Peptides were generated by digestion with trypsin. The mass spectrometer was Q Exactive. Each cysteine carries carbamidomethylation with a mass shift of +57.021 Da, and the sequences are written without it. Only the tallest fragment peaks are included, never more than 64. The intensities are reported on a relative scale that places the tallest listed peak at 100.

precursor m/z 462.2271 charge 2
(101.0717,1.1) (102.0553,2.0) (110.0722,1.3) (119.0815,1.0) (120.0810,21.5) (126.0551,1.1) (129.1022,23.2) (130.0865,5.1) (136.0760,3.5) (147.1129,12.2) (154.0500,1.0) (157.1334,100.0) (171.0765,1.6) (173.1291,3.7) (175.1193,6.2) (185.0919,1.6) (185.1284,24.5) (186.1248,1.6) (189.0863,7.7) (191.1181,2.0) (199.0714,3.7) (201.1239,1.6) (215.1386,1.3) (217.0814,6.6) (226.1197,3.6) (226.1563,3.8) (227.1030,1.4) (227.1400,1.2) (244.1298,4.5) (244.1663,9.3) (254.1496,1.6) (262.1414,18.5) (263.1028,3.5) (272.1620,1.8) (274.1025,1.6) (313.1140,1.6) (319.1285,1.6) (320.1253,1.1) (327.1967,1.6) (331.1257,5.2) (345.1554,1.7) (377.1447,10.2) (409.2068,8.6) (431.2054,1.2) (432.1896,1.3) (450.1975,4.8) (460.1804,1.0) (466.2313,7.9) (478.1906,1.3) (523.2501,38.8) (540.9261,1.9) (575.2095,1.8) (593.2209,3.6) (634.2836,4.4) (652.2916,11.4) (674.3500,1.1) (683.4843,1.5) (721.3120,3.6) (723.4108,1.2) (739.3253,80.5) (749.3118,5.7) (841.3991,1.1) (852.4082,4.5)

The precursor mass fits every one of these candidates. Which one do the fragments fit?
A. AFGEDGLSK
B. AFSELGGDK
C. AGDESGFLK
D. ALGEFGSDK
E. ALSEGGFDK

E; ALSEGGFDK. For the b and y ions, the match counts are 2 for A, 3 for B, 2 for C, 5 for D and 10 for E.

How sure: 99%
Fragment assignments:
* 157.1334 = a2
* 739.3253 = y7
* 523.2501 = y5
* 185.1284 = b2
* 129.1022 = y1-H2O
* 120.0810 = F immonium
* 262.1414 = y2
* 147.1129 = y1
* 652.2916 = y6
* 377.1447 = int GGFD
* 244.1663 = a3
* 409.2068 = y3
* 466.2313 = y4
* 189.0863 = int SE-CO
* 217.0814 = int SE
* 331.1257 = int SEGG
* 130.0865 = y1-NH3
* 852.4082 = y8
* 244.1298 = y2-H2O
* 634.2836 = y6-H2O
* 199.0714 = int SE-H2O
* 173.1291 = int LS-CO
* 721.3120 = y7-H2O
* 263.1028 = int FD
* 102.0553 = E immonium
* 272.1620 = b3
* 201.1239 = int LS
* 274.1025 = int SEG
* 254.1496 = b3-H2O
* 320.1253 = int GFD